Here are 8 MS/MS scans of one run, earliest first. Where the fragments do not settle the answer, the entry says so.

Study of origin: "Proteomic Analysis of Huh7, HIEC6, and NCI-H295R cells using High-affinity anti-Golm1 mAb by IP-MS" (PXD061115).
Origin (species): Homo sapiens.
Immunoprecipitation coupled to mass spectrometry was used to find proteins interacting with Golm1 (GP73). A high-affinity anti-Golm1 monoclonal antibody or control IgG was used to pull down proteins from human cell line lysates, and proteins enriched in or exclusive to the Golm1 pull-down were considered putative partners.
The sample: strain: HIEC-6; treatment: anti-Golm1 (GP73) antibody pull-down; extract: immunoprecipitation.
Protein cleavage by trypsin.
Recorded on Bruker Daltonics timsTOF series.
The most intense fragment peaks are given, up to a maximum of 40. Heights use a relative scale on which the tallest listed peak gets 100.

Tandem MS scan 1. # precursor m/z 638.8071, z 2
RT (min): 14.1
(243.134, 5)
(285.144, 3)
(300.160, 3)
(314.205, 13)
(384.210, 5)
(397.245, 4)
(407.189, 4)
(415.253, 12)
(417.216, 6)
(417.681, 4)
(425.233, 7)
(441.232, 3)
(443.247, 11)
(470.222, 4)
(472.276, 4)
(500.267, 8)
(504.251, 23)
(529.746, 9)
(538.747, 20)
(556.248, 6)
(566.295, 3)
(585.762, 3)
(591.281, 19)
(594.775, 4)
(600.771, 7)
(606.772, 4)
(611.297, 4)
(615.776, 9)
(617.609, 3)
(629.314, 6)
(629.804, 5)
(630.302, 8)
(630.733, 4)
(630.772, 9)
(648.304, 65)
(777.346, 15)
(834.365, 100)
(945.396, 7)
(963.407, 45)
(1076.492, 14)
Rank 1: SLLEGEGSSGGGGR[+14.0157] (85%)
Intensity explained: 84% | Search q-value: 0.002
Interpreted peaks: 243.13 internal-LE; 314.21 b3; 415.25 a4; 417.22 y5; 417.68 y10^2; 425.23 b4-18; 443.25 b4; 472.28 a5; 500.27 b5; 504.25 y6; 529.75 y12-18^2; 538.75 y12^2; 591.28 y7; 611.30 b6-18; 629.31 b6; 629.80 precursor-18^2; 630.30 precursor-17^2; 648.30 y8; 777.35 y9; 834.37 y10; 945.40 y11-18; 963.41 y11; 1076.49 y12

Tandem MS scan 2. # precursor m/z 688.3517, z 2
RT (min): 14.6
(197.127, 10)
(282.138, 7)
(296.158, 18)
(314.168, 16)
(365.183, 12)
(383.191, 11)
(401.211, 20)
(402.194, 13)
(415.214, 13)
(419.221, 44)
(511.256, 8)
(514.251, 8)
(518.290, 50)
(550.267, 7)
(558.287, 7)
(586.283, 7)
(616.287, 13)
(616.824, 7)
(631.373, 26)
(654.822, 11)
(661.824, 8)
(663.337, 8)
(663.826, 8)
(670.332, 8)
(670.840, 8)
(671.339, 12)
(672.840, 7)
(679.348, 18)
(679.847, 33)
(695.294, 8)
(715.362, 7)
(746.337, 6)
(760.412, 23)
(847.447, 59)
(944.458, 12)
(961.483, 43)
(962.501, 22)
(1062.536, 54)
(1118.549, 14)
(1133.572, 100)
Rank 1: E[+14.0157]VATNSELVQSGK (90%)
Intensity explained: 74% | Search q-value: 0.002
Interpreted peaks: 296.16 b3-18; 314.17 b3; 401.21 y4-18; 402.19 y4-17; 415.21 b4; 419.22 y4; 518.29 y5; 558.29 y11-18^2; 616.29 b6; 616.82 y12^2; 631.37 y6; 679.35 precursor-18^2; 679.85 precursor-17^2; 760.41 y7; 847.45 y8; 944.46 y9-17; 961.48 y9; 1062.54 y10; 1133.57 y11

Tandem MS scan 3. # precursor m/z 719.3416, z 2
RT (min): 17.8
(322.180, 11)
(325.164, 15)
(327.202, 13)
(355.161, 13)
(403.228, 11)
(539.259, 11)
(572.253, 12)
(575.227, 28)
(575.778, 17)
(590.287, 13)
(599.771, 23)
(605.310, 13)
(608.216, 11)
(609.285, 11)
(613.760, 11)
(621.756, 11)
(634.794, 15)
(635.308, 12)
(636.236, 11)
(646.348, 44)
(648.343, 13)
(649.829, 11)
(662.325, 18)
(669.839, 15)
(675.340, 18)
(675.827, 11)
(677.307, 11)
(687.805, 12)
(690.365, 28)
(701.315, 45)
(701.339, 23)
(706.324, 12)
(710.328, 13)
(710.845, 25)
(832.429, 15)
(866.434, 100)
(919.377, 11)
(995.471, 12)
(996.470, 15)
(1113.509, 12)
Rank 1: no confident match

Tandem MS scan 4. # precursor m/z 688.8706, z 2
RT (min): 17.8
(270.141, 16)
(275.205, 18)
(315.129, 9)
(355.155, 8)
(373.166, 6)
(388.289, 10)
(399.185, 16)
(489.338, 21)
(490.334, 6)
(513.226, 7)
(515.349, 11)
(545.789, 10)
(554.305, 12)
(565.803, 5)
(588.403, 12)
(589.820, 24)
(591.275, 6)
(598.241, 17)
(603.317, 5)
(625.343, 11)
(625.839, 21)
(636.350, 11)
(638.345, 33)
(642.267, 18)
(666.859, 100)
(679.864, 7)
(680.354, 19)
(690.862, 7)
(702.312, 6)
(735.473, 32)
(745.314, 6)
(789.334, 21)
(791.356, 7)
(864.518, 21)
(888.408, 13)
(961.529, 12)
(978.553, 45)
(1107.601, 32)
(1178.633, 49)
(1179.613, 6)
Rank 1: [+26.0157]-TAAENEFVTLKK (90%)
Intensity explained: 62% | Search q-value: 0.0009
Interpreted peaks: 270.14 b3; 275.21 y2; 315.13 internal-AEN; 388.29 y3; 399.19 b4; 489.34 y4; 513.23 b5; 545.79 y9-17^2; 554.31 y9^2; 588.40 y5; 589.82 y10^2; 625.34 y11^2; 642.27 b6; 679.86 precursor-18^2; 680.35 precursor-17^2; 735.47 y6; 789.33 b7; 864.52 y7; 888.41 b8; 961.53 y8-17; 978.55 y8; 1107.60 y9; 1178.63 y10

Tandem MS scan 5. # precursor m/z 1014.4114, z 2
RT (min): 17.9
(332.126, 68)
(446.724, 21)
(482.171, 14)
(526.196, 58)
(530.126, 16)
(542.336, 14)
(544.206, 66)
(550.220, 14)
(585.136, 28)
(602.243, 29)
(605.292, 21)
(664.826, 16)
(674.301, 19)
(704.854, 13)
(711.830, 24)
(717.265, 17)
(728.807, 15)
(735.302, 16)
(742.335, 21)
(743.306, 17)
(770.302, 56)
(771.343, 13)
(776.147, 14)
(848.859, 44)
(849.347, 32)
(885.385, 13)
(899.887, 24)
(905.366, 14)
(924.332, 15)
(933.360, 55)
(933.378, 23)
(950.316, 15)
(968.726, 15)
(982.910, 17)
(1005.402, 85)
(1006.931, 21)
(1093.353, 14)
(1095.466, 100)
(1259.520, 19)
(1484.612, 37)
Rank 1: [+42.0106]-MGTPDPEYPDDYSQGGTR (40%)
Interpreted peaks: 332.13 b3; 526.20 b5-18; 544.21 b5; 602.24 internal-PDPEY; 605.29 y6; 717.27 internal-PEYPDD; 770.30 b7; 848.86 y15^2; 905.37 a8; 933.36 b8; 1005.40 precursor-18^2; 1095.47 y10; 1484.61 y13

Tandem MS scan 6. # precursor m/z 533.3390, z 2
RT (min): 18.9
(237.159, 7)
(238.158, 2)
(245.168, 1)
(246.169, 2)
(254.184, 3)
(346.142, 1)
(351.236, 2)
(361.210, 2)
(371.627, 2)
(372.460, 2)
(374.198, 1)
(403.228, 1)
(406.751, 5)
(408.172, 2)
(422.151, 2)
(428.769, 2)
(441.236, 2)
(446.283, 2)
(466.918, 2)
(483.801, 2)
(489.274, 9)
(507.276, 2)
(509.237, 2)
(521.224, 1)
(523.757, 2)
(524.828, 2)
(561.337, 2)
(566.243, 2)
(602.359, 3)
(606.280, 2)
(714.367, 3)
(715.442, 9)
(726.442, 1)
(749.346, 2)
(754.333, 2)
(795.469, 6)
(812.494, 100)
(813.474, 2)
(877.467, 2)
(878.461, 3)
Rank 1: [+26.0157]-VKPLLQVSR (70%)
Interpreted peaks: 237.16 b2-17; 254.18 b2; 351.24 b3; 406.75 y7^2; 446.28 b8^2; 489.27 y4; 524.83 precursor-17^2; 602.36 y5; 715.44 y6; 795.47 y7-17; 812.49 y7

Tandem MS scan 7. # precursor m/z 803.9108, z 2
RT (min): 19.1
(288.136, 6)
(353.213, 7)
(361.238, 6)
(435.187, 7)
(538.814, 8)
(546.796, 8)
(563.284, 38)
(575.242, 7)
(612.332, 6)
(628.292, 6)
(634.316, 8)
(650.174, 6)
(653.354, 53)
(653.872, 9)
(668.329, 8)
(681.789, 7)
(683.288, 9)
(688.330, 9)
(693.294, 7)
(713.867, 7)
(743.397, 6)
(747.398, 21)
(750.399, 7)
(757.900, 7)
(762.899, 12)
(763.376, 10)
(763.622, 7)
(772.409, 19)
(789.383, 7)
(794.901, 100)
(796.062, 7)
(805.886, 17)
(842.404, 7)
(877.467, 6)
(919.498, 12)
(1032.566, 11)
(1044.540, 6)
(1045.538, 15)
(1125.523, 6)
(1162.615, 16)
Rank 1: [+42.0106]-M[+15.9949]QKEITALAPSTMK (30%)
Interpreted peaks: 353.21 internal-ALAP; 563.28 y5; 575.24 b4; 634.32 y6; 688.33 b5; 747.40 y7; 789.38 b6; 794.90 precursor-18^2; 842.40 b7-18; 919.50 y9; 1032.57 y10; 1044.54 b9

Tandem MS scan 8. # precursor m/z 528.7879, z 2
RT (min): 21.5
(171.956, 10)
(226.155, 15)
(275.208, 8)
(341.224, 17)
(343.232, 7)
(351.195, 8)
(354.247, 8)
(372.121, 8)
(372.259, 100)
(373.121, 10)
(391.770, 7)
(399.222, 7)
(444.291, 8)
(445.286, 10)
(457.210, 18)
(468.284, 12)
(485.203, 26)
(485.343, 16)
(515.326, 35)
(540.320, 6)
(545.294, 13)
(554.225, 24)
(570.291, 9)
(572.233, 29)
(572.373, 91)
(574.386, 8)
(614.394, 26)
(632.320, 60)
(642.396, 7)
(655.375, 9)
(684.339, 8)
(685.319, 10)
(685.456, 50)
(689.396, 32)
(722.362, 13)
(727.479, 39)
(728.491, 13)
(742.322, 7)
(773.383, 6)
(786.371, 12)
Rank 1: C[+39.9949]DLISIPKK (70%)
Interpreted peaks: 226.16 internal-PK; 275.21 y2; 343.23 y6^2; 354.25 y3-18; 372.12 b3; 372.26 y3; 457.21 a4; 485.20 b4; 485.34 y4; 554.23 b5-18; 572.23 b5; 572.37 y5; 685.32 b6; 685.46 y6